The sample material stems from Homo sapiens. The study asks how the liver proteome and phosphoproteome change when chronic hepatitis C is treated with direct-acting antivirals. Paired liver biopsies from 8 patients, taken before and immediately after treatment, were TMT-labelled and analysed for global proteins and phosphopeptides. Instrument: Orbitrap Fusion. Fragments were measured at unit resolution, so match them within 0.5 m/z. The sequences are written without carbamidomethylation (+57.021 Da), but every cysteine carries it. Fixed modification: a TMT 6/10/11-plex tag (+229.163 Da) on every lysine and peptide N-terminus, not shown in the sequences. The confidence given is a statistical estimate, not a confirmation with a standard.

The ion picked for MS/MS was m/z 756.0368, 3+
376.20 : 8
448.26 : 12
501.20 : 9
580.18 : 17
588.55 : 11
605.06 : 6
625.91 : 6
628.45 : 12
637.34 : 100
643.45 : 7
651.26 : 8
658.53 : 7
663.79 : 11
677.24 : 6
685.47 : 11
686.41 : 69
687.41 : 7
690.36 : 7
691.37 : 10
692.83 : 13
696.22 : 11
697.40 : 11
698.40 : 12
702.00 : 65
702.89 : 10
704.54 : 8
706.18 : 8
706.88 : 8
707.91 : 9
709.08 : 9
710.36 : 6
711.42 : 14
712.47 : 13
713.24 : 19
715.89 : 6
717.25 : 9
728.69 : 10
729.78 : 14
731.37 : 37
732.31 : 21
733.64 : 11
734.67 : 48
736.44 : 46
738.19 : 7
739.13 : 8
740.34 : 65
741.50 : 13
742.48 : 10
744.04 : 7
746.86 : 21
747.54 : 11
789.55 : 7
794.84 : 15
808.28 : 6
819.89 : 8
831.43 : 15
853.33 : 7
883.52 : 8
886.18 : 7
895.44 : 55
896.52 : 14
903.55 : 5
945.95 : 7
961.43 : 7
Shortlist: {"DRPQSS[+79.9663]IYDPFAGM[+15.9949]K": 0.60, "DRPQS[+79.9663]SIYDPFAGM[+15.9949]K": 0.40}
The site of the modification is ambiguous.
Protein's organism: Homo sapiens
Observed mass: 2265.089 Da
Labelled peaks for the leading candidate:
y1	376.20
y6^2	448.26
b2	501.20
b9-98^2	637.34
y4	651.26
b9^2	686.41
b10^2	734.67
b12-98^2	794.84
b11^2	808.28
y13^2	883.52
y6	895.44
y6 iso1	896.52
b14^2	945.95
y14^2	961.43